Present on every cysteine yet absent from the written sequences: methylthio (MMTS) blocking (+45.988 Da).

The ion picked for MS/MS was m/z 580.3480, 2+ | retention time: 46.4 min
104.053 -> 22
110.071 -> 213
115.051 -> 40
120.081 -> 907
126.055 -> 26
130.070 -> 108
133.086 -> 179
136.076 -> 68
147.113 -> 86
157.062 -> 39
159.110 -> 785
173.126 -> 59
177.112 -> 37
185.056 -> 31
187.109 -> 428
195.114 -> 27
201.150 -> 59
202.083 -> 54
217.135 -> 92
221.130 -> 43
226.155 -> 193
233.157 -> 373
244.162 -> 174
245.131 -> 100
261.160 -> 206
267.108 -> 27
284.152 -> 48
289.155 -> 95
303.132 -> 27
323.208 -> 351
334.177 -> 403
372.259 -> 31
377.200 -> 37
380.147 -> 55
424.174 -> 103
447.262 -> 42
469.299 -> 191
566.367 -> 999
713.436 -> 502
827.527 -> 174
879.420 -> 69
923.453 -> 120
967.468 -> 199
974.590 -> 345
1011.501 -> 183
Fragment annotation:
ion	m/z
Imm-F	120.081
y1	147.113
a2	159.110
b2	187.109
int PP	195.114
int FP-CO	217.135
y2-H2O	226.155
y2	244.162
int FP	245.131
int FI	261.160
int PPK	323.208
b3	334.177
y3	372.259
b4	447.262
y5	566.367
y6	713.436
Candidates: {"SVFIFPPKPK": 0.99}
Molecular formula: C59H90N12O12; Monoisotopic mass: 1158.6801 Da; Intensity explained: 64%; Backbone bonds with an ion: 7 of 9; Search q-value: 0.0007; Measured neutral mass: 1158.681 Da; Cleavage: one end was not made by the enzyme; Residues the ladder does not order: S1-V2

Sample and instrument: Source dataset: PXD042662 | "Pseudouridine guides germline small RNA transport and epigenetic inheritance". The sample under study is from Arabidopsis thaliana. Recorded for this sample: extract: anti-GFP immunoprecipitation. Proteins were digested with trypsin. The peptides were measured on Orbitrap Exploris 480.